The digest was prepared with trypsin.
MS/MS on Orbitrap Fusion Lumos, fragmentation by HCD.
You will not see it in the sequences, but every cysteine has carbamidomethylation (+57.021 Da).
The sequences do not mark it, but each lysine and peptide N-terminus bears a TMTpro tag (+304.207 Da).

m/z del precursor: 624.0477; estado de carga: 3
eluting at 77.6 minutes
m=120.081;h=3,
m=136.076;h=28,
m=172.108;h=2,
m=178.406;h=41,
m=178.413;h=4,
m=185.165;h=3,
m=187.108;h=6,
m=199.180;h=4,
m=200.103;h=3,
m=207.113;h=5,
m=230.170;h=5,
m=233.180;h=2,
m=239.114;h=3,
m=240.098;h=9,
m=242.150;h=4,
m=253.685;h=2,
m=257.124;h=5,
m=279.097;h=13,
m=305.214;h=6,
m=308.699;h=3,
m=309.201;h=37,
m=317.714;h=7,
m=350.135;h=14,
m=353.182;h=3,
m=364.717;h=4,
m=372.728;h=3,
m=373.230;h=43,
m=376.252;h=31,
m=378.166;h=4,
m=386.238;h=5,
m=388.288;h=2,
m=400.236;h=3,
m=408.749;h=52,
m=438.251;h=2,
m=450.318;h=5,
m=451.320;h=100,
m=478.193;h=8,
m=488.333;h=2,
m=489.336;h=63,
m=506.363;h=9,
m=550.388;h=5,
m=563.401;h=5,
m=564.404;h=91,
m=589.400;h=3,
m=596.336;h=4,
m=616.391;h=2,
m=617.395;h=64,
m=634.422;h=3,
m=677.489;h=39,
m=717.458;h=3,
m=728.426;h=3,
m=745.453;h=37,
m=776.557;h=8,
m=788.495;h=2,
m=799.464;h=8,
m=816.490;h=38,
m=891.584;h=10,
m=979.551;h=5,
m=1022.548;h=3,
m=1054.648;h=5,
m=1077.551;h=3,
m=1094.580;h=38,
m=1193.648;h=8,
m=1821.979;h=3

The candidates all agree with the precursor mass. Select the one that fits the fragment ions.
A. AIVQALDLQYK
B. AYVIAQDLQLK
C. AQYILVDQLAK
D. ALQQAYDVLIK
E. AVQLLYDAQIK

D
Ion types: b and y; matched: 3 for A, 3 for B, 2 for C, 14 for D and 3 for E.

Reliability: confident, 99%
Annotation: y1 at 451.32, y2 at 564.40, b3 at 617.40, b2 at 489.34, y3 at 677.49, b7 at 1094.58, b5 at 816.49, b4 at 745.45, b1 at 376.25, imm Y at 136.08, int AYD at 350.14, int YD at 279.10, y5 at 891.58, y4 at 776.56, b5-NH3 at 799.46, int QAYD at 478.19, b8 at 1193.65, intact tag at 305.21, b6 at 979.55, int QQ at 257.12, y6 at 1054.65, int LQ at 242.15, int YDV at 378.17, a3 at 589.40, b4-NH3 at 728.43, int QA at 200.10, a4 at 717.46, b7-NH3 at 1077.55, a5 at 788.50, int QA-CO at 172.11